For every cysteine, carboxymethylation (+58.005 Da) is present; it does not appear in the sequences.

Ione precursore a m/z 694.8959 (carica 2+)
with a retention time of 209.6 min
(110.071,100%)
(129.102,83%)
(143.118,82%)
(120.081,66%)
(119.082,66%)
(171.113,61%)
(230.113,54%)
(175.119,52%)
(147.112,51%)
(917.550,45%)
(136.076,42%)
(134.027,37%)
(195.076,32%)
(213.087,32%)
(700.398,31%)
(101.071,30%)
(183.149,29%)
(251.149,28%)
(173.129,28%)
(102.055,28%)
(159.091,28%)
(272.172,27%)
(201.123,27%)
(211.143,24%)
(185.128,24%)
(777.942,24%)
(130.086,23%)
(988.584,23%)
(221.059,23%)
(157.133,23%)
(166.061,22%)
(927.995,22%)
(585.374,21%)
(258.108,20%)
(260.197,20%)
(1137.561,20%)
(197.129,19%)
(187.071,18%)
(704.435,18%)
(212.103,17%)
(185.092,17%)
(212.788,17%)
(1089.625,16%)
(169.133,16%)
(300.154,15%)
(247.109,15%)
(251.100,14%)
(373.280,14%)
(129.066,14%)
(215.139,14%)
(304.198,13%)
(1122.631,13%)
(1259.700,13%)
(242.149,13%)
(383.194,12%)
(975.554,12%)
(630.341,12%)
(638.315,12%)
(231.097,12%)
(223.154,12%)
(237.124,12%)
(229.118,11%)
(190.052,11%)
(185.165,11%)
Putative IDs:
* GLETAGGVMTVLIK (prob. 0.50)
* GIETAGGVMTVLIK (prob. 0.50)
The sequence fits with Ile and with Leu.
Assignments, taking the likeliest candidate: 147.112 -> y1 | 260.197 -> y2 | 373.280 -> y3 | 704.435 -> y6 | 917.550 -> y9 | 988.584 -> y10 | 1089.625 -> y11 | 171.113 -> b2 | 300.154 -> b3 | 129.102 -> y1-H2O | 130.086 -> y1-NH3 | 383.194 -> b4-H2O | 143.118 -> a2 | 212.103 -> int. TAG-H2O | 230.113 -> int. TAG | 102.055 -> imm(E)

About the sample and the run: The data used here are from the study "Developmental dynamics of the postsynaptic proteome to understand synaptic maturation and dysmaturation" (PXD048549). The study covers Callithrix jacchus and Mus musculus. The sample: health: normal; time: adult; extract: postsynaptic density fraction. Proteolytic enzyme: trypsin. Instrument used: Q Exactive HF-X. Fragmentation used: HCD.